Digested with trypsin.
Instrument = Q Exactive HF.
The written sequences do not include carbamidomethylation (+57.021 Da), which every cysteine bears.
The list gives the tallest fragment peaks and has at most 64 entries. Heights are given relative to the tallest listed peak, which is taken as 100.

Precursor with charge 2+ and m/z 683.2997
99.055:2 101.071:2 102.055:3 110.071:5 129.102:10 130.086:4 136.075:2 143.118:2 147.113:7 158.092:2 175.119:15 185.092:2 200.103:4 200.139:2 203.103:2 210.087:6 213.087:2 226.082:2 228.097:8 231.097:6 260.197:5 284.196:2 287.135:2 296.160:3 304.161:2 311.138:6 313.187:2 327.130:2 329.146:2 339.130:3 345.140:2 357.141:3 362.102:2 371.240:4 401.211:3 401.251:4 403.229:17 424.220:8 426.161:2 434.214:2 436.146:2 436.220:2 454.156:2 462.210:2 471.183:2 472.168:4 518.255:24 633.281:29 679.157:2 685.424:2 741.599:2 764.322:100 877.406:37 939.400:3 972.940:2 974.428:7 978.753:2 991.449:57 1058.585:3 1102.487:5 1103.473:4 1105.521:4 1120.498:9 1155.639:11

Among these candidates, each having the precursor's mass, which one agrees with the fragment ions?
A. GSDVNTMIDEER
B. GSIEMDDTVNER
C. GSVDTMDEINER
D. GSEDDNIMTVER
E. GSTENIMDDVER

Choice E (GSTENIMDDVER). b and y ions matched to peaks: 2 for A, 2 for B, 2 for C, 3 for D and 9 for E.

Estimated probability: 99%
Interpreted peaks:
102.055: imm. E
158.092: y1-NH3
175.119: y1
203.103: internal TE-CO
213.087: internal TE-H2O
228.097: b3-H2O
231.097: internal TE
287.135: y2-NH3
304.161: y2
327.130: internal TEN-H2O
345.140: internal TEN
357.141: b4-H2O
362.102: internal MDD
403.229: y3
471.183: b5-H2O
472.168: b5-NH3
518.255: y4
633.281: y5
764.322: y6
877.406: y7
974.428: y8-NH3
991.449: y8
1102.487: y9-H2O
1103.473: y9-NH3
1120.498: y9